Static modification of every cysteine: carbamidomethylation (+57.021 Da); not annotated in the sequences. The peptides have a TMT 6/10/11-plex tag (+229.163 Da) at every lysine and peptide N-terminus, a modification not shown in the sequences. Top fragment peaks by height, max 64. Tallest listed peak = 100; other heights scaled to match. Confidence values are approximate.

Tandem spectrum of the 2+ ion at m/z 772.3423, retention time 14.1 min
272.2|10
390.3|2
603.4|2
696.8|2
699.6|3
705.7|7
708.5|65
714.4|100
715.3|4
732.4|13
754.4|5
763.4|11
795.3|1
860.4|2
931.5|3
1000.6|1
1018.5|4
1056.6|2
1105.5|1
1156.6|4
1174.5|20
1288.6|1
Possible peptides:
1) CGGVEQASSS(+79.97)PR (confidence 98%)
Monoisotopic mass: 1542.6701 Da
Mass error: -0.0 ppm
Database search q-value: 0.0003
From protein: Zinc finger MYM-type protein 4 (ZMYM4, Q5VZL5)
Location: 1232-1243
Residues whose order the peaks leave open: G2-V4, P11-R12
Fragment assignments: [(272.2, "y_2"), (390.3, "b_1"), (603.4, "b_4"), (714.4, "y_7-H3PO4 or b_5-H2O"), (732.4, "b_5"), (763.4, "precursor-H2O^2+"), (795.3, "y_7-NH3"), (860.4, "b_6"), (931.5, "b_7"), (1000.6, "b_8-H2O"), (1018.5, "b_8"), (1056.6, "y_11-H3PO4"), (1105.5, "b_9"), (1174.5, "b_10-H3PO4")]

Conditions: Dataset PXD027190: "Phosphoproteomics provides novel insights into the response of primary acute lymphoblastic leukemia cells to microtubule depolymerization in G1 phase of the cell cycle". Taxon: Homo sapiens. Conditions of this sample: strain: ALL-5 primary acute lymphoblastic leukemia cells; material: cells (G1 phase, elutriated); health: acute lymphoblastic leukemia; medium: Iscove's Modified Dulbecco's Medium with supplements; extract: phosphopeptide enriched (TiO2 and Fe-NTA). enzyme=trypsin. MS used: Orbitrap Fusion Lumos. MS2 resolution: low (0.5 m/z tolerance).